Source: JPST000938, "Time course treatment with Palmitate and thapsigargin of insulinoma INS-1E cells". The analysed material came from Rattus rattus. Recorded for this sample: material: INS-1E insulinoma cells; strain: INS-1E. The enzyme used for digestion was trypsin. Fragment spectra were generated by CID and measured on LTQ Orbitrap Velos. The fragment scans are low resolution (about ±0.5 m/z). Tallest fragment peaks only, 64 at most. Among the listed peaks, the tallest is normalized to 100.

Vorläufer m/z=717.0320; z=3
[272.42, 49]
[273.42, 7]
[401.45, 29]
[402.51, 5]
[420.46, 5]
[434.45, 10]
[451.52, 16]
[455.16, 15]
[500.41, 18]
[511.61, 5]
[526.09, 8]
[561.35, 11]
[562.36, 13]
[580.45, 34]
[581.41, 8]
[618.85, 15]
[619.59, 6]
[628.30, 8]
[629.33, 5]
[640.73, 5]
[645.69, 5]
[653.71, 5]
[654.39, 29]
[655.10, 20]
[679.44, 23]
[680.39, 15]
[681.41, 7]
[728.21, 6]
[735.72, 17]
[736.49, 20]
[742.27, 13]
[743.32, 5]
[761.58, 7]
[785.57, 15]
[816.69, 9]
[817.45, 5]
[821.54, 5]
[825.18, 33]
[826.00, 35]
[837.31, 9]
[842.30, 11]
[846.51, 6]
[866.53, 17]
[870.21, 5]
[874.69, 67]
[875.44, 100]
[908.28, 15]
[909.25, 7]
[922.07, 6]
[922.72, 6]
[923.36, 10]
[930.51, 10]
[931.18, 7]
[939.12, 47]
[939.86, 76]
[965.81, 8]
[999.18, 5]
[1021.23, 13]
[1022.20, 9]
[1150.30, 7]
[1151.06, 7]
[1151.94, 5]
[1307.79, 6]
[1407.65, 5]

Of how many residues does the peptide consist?
Peptide length = 16 residues.

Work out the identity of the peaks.
y2 at 272.42, y3 at 401.45, y5 at 628.30, y6 at 742.27, b1 at 434.45, b3 at 562.36, b5 at 837.31, b6 at 908.28, b10 at 1407.65, b11 2+ at 761.58, b12 2+ at 825.18, b13 2+ at 875.44, b14 2+ at 939.86, y13-H2O 2+ at 785.57, b12-H2O 2+ at 816.69, b14-H2O 2+ at 930.51, y4 or y8 2+ at 500.41, y3 M+1 at 402.51, y6 M+1 at 743.32, b6 M+1 at 909.25

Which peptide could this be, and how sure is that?
[+304.2054]-EAGFQALEEQNQVEPR (confidence 99%)

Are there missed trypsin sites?
The peptide contains none.

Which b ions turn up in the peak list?
b1, b3, b5, b6, b10, b11, b12, b13 and b14.

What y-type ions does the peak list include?
y2, y3, y5 and y6.

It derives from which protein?
Golgi integral membrane protein 4 (Golim4, Q5BJK8, Rattus norvegicus), residues 277 to 292; number of other genes with the same peptide: 1.